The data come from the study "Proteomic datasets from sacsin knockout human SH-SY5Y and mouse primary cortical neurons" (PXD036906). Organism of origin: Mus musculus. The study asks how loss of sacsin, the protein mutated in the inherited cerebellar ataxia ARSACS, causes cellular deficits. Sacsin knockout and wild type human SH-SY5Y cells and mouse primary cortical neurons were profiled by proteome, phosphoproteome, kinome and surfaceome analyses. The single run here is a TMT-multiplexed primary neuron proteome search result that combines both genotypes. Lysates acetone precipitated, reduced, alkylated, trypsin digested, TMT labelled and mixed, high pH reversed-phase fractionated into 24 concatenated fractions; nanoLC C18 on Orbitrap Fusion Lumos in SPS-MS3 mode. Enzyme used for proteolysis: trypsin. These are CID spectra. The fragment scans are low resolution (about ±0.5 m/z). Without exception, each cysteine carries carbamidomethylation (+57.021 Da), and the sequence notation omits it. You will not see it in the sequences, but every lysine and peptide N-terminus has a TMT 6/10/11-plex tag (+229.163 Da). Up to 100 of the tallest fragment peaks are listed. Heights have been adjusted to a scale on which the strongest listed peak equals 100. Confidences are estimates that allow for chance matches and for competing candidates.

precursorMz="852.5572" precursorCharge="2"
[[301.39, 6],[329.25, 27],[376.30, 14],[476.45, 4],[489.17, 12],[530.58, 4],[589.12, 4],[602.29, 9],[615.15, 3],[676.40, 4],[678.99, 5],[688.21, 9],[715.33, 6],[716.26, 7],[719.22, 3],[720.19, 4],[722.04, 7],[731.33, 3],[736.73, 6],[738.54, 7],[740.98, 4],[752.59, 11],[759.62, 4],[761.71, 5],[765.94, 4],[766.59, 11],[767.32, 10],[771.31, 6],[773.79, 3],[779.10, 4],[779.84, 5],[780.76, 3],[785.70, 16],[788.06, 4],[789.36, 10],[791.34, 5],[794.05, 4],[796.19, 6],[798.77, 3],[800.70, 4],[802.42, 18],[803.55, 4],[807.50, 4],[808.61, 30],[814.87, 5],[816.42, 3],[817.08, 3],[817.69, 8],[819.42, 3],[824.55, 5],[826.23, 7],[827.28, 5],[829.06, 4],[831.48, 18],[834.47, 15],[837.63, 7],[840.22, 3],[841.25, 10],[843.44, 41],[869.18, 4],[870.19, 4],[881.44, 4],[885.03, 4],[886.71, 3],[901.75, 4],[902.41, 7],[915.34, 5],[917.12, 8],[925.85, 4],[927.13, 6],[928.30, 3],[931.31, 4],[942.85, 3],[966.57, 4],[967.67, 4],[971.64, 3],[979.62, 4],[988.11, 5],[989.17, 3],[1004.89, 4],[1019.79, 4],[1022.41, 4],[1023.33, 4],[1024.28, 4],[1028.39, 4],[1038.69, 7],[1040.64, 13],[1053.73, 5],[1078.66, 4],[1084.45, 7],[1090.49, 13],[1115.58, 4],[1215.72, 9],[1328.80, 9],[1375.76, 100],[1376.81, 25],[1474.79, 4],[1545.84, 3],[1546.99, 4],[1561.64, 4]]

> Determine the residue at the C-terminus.
The residue is lysine (K).

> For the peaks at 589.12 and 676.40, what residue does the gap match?
The interval measures 87.28 and matches serine (S), residue mass 87.03.

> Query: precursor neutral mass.
The neutral mass is 1703.100 Da, from (m/z − 1.00728) × 2.

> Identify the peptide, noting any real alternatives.
VPYSIISLLLK (prob. 99%)

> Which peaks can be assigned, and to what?
- 376.30: y1+
- 489.17: y2+
- 602.29: y3+
- 715.33: y4+
- 802.42: y5+
- 1115.58: y8+
- 1375.76: y10+
- 688.21: y10++
- 329.25: b1+
- 589.12: b3+
- 676.40: b4+
- 789.36: b5+
- 902.41: b6+
- 1215.72: b9+
- 1328.80: b10+
- 771.31: b5-H2O+
- 843.44: precursor-H2O++
- 803.55: y5+ isotope
- 1376.81: y10+ isotope